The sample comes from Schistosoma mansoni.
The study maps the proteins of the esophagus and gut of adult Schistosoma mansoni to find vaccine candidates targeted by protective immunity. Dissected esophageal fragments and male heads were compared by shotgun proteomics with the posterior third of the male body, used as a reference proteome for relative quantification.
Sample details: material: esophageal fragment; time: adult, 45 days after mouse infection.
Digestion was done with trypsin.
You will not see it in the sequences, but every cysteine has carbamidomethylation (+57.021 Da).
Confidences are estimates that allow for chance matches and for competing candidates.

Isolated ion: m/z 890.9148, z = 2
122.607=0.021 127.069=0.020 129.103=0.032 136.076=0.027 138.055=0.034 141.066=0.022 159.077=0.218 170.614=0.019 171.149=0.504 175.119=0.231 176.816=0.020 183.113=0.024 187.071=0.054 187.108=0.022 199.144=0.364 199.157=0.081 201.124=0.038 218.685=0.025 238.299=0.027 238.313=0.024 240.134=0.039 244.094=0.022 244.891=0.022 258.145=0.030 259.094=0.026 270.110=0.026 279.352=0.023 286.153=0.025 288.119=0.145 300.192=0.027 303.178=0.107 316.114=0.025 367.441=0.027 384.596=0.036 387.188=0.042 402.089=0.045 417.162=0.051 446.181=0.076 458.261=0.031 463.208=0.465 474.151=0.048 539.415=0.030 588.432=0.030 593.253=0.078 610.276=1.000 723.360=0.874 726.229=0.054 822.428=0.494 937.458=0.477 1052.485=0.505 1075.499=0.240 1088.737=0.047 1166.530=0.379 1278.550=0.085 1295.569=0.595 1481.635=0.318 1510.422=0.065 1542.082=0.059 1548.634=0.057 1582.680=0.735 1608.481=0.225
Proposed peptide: VVTGEENDDVIFCQR [99%]
Theoretical neutral mass: 1779.8098 Da; Explained intensity: 85%; Bonds covered: 12 of 14; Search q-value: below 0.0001
Assignments: internal-TG-H2O 141.066, internal-TG 159.077, a2 171.149, y1 175.119, internal-VT-H2O 183.113, internal-GE 187.071, b2 199.144, internal-VT 201.124, internal-VTG-H2O 240.134, internal-EN 244.094, internal-VTG 258.145, internal-EE 259.094, internal-TGE-H2O 270.110, y2-NH3 286.153, internal-TGE 288.119, b3 300.192, y2 303.178, internal-GEE 316.114, internal-VTGE 387.188, internal-TGEE 417.162, y3-NH3 446.181, y3 463.208, y4-NH3 593.253, y4 610.276, y5 723.360, y6 822.428, y7 937.458, y8 1052.485, y9 1166.530, y10-NH3 1278.550, y10 1295.569, y12 1481.635, y13 1582.680